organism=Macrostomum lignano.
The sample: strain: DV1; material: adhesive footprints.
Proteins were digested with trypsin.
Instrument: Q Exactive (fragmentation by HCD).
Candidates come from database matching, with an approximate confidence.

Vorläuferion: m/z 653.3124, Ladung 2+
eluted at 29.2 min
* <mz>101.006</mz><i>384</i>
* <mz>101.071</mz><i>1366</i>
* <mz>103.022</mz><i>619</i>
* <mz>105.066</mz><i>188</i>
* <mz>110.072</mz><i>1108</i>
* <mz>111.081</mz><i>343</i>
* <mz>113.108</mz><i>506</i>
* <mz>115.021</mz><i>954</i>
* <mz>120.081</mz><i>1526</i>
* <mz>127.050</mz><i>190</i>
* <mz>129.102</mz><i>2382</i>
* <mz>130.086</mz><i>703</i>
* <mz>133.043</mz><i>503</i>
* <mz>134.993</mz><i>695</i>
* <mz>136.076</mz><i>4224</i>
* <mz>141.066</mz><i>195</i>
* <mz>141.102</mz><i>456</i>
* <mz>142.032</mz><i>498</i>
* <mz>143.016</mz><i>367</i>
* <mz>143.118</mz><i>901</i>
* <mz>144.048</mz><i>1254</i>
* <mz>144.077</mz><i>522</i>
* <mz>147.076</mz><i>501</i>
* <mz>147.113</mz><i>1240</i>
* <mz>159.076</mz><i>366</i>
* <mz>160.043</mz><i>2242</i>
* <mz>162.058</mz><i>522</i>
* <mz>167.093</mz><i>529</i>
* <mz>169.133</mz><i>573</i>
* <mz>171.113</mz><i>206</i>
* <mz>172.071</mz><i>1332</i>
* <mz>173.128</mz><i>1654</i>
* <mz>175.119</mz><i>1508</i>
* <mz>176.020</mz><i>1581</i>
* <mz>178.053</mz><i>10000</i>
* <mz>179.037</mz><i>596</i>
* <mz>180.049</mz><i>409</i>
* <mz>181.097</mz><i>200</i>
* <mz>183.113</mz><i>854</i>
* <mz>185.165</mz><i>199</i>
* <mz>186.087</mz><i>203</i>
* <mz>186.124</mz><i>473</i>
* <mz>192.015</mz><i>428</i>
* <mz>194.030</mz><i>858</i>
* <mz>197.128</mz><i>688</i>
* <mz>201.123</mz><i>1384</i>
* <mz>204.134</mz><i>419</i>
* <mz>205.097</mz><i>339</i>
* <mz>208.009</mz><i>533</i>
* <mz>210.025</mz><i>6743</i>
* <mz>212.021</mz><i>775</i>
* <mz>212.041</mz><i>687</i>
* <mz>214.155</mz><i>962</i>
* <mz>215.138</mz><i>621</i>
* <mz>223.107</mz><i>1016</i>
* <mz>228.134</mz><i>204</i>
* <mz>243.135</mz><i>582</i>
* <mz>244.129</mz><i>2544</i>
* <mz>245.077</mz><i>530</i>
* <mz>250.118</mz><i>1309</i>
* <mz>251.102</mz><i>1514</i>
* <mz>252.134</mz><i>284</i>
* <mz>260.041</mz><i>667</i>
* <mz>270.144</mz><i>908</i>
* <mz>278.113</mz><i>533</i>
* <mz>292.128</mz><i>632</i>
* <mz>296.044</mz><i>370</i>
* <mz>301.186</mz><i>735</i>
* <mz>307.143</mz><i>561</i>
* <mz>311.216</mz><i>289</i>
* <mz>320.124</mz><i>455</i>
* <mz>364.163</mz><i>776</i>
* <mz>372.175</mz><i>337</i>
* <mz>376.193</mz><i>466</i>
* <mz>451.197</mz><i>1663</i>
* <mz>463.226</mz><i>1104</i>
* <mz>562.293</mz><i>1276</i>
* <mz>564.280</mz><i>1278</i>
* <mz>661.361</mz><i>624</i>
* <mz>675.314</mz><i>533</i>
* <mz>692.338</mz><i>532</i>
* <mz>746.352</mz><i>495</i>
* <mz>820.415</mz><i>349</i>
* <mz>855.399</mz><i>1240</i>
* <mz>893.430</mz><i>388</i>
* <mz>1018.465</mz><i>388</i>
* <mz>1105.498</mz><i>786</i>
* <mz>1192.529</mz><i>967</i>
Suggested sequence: ISSYYQLSGC[+57.0215]K 99%
Modified residues: carbamidomethylation on C10 | Calculated mass: 1304.6071 Da | Share of listed intensity explained: 28%
Fragment assignments:
- y1, 147.113
- y2, 307.143
- y3, 364.163
- y4, 451.197
- y5, 564.280
- y6, 692.338
- y7, 855.399
- y8, 1018.465
- y9, 1105.498
- y10, 1192.529
- b2, 201.123
- y1-H2O, 129.102
- y1-NH3, 130.086
- y6-NH3, 675.314
- b2-H2O, 183.113
- b3-H2O, 270.144
- a2, 173.128
- imm(Q), 101.071
- imm(C(cam)), 133.043
- imm(Y), 136.076